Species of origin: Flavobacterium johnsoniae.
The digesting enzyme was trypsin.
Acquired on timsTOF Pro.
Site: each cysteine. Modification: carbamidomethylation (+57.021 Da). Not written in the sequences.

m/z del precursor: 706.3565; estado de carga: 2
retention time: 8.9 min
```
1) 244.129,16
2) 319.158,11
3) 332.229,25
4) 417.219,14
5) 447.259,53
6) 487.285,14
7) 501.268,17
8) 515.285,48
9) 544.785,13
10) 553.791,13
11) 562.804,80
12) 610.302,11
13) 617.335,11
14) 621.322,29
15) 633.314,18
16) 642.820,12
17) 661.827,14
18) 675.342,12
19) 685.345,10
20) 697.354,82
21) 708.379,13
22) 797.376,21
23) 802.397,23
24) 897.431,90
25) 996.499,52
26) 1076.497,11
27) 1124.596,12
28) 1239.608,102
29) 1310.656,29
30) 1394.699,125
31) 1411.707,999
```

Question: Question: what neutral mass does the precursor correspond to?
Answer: 1410.698 Da, calculated as (m/z − 1.00728) × 2.

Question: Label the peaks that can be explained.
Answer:
y(3) +GKK 332.229
y(4) +N(deam) 447.259
y(8) 897.431
y(9) +V 996.499
y(10) +K 1124.596
y(10)(2+) 562.804
y(11) +D 1239.608
y(12) +A 1310.656
b(5) 515.285
b(8) +TGE 802.397
b(12)(2+) 633.314
y(10)-18(2+) 553.791
a(5) 487.285
p-18(2+) 697.354
p 1411.707

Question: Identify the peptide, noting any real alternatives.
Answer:
1) TADKVTGEYN(deam)GKK - confident

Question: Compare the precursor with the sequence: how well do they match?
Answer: The calculated m/z comes out at 706.3568, for an error of -0.4 ppm.